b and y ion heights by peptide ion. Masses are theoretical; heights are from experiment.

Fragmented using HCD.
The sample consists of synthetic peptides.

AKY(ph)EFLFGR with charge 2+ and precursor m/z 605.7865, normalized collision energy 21
-----
175.119 : 8% y1+
200.139 : 48% b2+
232.140 : 42% y2+
379.209 : 69% y3+
443.169 : 22% b3+
492.293 : 32% y4+
570.268 : 40% y8++
572.212 : 23% b4+
639.361 : 27% y5+
719.280 : 26% b5+
768.404 : 17% y6+
832.364 : 53% b6+
979.432 : 33% b7+
1011.434 : 100% y7+
-----

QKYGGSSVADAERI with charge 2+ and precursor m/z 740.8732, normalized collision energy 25
-----
257.161 : 15% b2+
288.203 : 9% y2+
420.224 : 28% b3+
477.246 : 3% b4+
488.283 : 28% y4+
603.310 : 12% y5+
674.347 : 25% y6+
675.326 : 15% b13++
676.844 : 17% y13++
773.415 : 6% y7+
807.400 : 4% b8+
860.447 : 12% y8+
947.479 : 8% y9+
993.464 : 10% b10+
1004.501 : 15% y10+
1061.522 : 54% y11+
1224.585 : 100% y12+
-----

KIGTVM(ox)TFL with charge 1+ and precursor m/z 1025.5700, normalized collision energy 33
-----
242.186 : 10% b2+
279.170 : 24% y2+
299.208 : 21% b3+
380.218 : 11% y3+
400.255 : 34% b4+
499.324 : 100% b5+
527.253 : 26% y4+
646.359 : 26% b6+
747.407 : 37% b7+
894.475 : 37% b8+
897.475 : 11% y8+
-----

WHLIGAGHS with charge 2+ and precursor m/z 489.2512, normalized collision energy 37
-----
106.050 : 50% y1+
243.109 : 39% y2+
300.130 : 23% y3+
324.146 : 100% b2+
371.167 : 10% y4+
396.212 : 26% y8++
428.189 : 36% y5+
437.230 : 37% b3+
541.273 : 30% y6+
550.314 : 11% b4+
654.357 : 26% y7+
-----

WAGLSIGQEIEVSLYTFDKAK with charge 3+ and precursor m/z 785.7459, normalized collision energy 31
-----
147.113 : 12% y1+
218.150 : 13% y2+
258.124 : 74% b2+
315.145 : 88% b3+
346.245 : 33% y3+
436.729 : 9% y7++
461.272 : 18% y4+
493.271 : 3% y8++
536.787 : 11% y9++
586.322 : 9% y10++
608.340 : 28% y5+
628.345 : 17% b6+
650.843 : 6% y11++
707.385 : 4% y12++
709.388 : 52% y6+
771.906 : 9% y13++
864.446 : 88% y15++
872.451 : 81% y7+
920.988 : 38% y16++
942.468 : 19% b9+
964.504 : 75% y17++
985.535 : 32% y8+
1021.046 : 12% y18++
1049.557 : 73% y19++
1055.552 : 10% b10+
1072.567 : 100% y9+
1085.076 : 42% y20++
1171.636 : 44% y10+
1184.595 : 9% b11+
1300.678 : 57% y11+
1413.762 : 27% y12+
1542.805 : 12% y13+
1727.885 : 4% y15+
-----

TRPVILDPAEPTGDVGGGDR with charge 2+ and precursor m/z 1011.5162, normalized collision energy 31
-----
175.119 : 13% y1+
258.156 : 8% b2+
404.189 : 1% y4+
461.210 : 2% y5+
560.279 : 32% y6+
567.361 : 1% b5+
680.445 : 1% b6+
732.327 : 1% y8+
795.472 : 100% b7+
930.428 : 13% y10+
1092.605 : 10% b10+
1130.507 : 2% y12+
1227.560 : 85% y13+
1342.587 : 3% y14+
1455.671 : 1% y15+
1462.754 : 14% b14+
1561.822 : 1% b15+
1764.876 : 5% y18+
1847.913 : 3% b19+
-----

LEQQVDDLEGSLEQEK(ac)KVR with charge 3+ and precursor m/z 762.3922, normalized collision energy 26
-----
175.119 : 5% y1+
243.134 : 27% b2+
274.187 : 1% y2+
371.193 : 14% b3+
402.282 : 3% y3+
499.251 : 8% b4+
572.388 : 2% y4+
579.828 : 1% y9++
598.320 : 6% b5+
608.338 : 19% y10++
672.859 : 18% y11++
701.430 : 2% y5+
713.346 : 2% b6+
729.402 : 18% y12++
786.915 : 23% y13++
844.429 : 100% y14++
893.963 : 73% y15++
957.992 : 45% y16++
1022.021 : 35% y17++
1071.616 : 5% y8+
1086.543 : 9% y18++
1158.648 : 2% y9+
1215.669 : 11% y10+
1344.712 : 3% y11+
-----

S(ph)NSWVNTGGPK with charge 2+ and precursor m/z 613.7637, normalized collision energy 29
-----
147.113 : 6% y1+
244.166 : 15% y2+
282.049 : 10% b2+
301.187 : 5% y3+
358.208 : 10% y4+
369.081 : 11% b3+
429.727 : 3% y8++
459.256 : 14% y5+
473.243 : 4% y9++
573.299 : 64% y6+
672.367 : 100% y7+
858.447 : 77% y8+
945.479 : 18% y9+
-----

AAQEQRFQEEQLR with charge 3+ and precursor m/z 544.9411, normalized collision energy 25
-----
143.081 : 25% b2+
175.119 : 2% y1+
271.140 : 8% b3+
288.203 : 1% y2+
342.675 : 3% b6++
400.183 : 3% b4+
416.262 : 4% y3+
475.241 : 1% y7++
480.238 : 3% b8++
528.241 : 1% b5+
553.291 : 17% y8++
617.320 : 41% y9++
674.347 : 15% y5+
681.842 : 97% y10++
684.342 : 2% b6+
745.871 : 100% y11++
781.390 : 11% y12++
802.405 : 4% y6+
831.411 : 1% b7+
949.474 : 2% y7+
-----